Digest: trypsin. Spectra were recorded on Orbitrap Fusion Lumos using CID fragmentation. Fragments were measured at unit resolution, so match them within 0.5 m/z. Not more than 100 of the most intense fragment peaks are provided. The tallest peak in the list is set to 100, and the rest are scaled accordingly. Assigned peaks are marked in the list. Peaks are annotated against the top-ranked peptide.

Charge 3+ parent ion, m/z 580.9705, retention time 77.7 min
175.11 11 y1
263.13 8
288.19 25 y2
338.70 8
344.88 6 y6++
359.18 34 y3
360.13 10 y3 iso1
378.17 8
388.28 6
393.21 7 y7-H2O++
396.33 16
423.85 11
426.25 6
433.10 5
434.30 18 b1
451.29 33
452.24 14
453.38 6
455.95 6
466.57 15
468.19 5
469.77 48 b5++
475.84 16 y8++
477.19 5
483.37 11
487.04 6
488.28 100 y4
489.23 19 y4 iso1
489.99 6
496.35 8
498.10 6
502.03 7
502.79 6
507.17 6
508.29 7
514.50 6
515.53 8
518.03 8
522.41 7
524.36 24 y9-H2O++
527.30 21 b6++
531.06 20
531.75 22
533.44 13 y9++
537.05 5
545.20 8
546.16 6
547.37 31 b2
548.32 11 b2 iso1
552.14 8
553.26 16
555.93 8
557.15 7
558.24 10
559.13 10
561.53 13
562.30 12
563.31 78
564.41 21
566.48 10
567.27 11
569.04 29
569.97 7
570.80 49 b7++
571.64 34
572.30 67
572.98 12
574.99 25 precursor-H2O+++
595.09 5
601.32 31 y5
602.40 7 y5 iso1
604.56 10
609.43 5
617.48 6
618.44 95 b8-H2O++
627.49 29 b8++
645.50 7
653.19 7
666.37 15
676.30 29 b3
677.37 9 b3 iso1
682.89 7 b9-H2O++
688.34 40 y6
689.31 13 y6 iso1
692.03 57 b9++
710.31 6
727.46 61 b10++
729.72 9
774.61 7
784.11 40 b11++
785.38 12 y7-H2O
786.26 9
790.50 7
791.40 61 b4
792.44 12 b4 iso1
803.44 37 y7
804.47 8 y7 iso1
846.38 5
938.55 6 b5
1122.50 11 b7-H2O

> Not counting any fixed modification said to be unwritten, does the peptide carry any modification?
Yes: a TMTpro tag on the N-terminus.

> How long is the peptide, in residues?
Peptide length = 12 residues.

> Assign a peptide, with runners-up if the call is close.
1. (tmtpro)-EIEDFDSLEALR - very strong, 99%

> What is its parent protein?
Ran GTPase-activating protein 1 (RANGAP1, P46060), residues 44 to 55.